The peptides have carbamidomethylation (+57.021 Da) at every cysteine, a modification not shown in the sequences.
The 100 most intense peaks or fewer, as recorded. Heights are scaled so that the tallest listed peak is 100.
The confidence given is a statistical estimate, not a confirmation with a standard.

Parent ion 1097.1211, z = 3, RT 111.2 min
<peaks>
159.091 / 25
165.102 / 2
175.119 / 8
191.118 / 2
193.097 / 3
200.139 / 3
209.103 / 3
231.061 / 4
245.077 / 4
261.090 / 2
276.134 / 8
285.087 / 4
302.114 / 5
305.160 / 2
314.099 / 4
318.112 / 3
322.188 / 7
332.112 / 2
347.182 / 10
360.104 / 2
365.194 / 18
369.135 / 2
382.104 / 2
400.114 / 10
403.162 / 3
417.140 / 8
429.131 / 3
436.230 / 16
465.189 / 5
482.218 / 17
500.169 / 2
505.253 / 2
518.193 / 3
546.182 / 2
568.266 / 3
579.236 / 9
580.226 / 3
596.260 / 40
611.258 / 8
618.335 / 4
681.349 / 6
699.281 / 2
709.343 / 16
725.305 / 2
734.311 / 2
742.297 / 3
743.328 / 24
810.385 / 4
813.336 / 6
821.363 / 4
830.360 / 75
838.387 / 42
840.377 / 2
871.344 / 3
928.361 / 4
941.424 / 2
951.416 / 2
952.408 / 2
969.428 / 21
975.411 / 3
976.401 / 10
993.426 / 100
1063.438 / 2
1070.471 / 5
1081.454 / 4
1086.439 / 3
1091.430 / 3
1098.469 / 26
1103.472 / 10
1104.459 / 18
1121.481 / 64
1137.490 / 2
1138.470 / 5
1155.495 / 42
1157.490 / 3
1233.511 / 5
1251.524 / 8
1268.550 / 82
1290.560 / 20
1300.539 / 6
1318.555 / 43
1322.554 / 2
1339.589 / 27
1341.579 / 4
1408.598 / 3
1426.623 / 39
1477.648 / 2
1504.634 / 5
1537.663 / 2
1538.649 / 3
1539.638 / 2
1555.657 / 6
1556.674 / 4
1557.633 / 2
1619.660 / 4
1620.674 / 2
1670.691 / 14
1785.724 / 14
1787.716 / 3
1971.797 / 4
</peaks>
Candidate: NIHACLEMEGYWDDESAFQYSFNCFR, firm
PTMs: only the fixed ones; Chemical formula: C145H197N37O46S3; Precursor error: +1.2 ppm; Explained intensity: 87%; Backbone bonds with an ion: 21 of 25; Source protein: DUF4773 domain-containing protein (g.30319, A0A1B6H059)
Annotated peaks:
- 159.091: imm W
- 175.119: y1
- 200.139: a2
- 209.103: int(HA)
- 231.061: int(DD)
- 245.077: int(DE)
- 261.090: int(EM)
- 276.134: int(FQ)
- 302.114: int(WD)
- 305.160: y2-17
- 318.112: int(MEG)
- 322.188: y2
- 347.182: b3-18
- 360.104: int(DDE)
- 365.194: b3
- 369.135: int(HAC)
- 403.162: int(CLE)
- 417.140: int(WDD)
- 436.230: b4
- 465.189: y3-17
- 482.218: y3
- 546.182: int(WDDE)
- 568.266: a5
- 579.236: b5-17
- 596.260: b5
- 681.349: a6
- 709.343: b6
- 743.328: y5
- 813.336: y6-17
- 821.363: b7-17
- 830.360: y6
- 838.387: b7
- 951.416: b8-18
- 952.408: b8-17
- 969.428: b8
- 975.411: y7-18
- 976.401: y7-17
- 993.426: y7
- 1081.454: b9-17
- 1103.472: y8-18
- 1104.459: y8-17
- 1121.481: y8
- 1137.490: b10-18
- 1138.470: b10-17
- 1155.495: b10
- 1251.524: y9-17
- 1268.550: y9
- 1290.560: a11
- 1300.539: b11-18
- 1318.555: b11
- 1322.554: y10-17
- 1339.589: y10
- 1408.598: y11-18
- 1426.623: y11
- 1504.634: b12
- 1537.663: y12-18
- 1538.649: y12-17
- 1555.657: y12
- 1619.660: b13
- 1620.674: b13 isotope
- 1670.691: y13
- 1785.724: y14
- 1971.797: y15

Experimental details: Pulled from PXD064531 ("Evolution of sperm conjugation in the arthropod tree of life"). Protein digestion was performed with trypsin. Source instrument: Orbitrap Fusion Lumos.